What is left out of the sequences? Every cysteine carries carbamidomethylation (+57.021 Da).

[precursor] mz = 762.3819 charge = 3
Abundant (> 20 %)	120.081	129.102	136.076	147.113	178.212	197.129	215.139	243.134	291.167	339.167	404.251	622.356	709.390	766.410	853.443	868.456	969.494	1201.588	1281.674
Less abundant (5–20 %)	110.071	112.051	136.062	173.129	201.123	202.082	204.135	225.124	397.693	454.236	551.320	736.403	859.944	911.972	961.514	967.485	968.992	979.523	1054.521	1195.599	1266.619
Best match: [+42.0106]-EINSPIM[+15.9949]IQFSNSGSAFISGK [90%]
PTMs: acetylation on the N-terminus and oxidation on M7
Calculated monoisotopic mass: 2284.1045 Da
Matched intensity: 42%
Bond coverage: 12 of 20
Ion assignments: {"imm. F": 120.081, "y1-H2O": 129.102, "y1": 147.113, "y2": 204.135, "y3": 291.167, "y4": 404.251, "y5": 551.320, "y6": 622.356, "y7": 709.390, "y8": 766.410, "y9": 853.443, "y10": 967.485, "y11": 1054.521, "y12": 1201.588}

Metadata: The sample was taken from Borreliella burgdorferi.